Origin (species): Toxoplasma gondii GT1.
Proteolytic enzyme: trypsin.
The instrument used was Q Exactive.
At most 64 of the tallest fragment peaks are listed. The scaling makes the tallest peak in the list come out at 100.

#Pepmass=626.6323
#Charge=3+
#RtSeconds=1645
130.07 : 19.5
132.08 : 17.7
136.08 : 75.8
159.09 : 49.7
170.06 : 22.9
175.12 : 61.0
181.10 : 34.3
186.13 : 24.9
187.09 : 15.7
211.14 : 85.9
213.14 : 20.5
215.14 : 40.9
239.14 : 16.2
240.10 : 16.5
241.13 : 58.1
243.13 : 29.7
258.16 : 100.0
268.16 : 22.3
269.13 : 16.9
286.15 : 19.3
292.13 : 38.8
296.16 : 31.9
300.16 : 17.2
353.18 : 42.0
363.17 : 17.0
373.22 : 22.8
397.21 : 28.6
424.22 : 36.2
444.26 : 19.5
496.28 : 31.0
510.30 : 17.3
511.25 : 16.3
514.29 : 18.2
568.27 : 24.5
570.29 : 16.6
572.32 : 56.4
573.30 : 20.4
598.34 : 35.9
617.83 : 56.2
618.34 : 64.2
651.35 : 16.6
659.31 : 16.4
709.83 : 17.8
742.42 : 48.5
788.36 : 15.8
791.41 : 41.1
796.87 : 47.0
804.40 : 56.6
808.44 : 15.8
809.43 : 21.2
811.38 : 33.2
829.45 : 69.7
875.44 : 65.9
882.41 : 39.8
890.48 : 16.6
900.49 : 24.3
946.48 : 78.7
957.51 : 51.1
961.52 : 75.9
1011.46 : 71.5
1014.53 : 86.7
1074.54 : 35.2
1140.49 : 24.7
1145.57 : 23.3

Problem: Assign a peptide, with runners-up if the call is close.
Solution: WVSSTGDAQAAGEWKER
Reliability: 99%
Also possible: nothing close

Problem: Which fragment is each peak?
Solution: imm. W at 159.09 | y1 at 175.12 | a2 at 258.16 | b2 at 286.15 | y4 at 618.34 | y12²⁺ at 659.31 | y13²⁺ at 709.83 | y15²⁺ at 796.87 | y6 at 804.40 | y7 at 875.44 | y8 at 946.48 | y9 at 1074.54 | y10 at 1145.57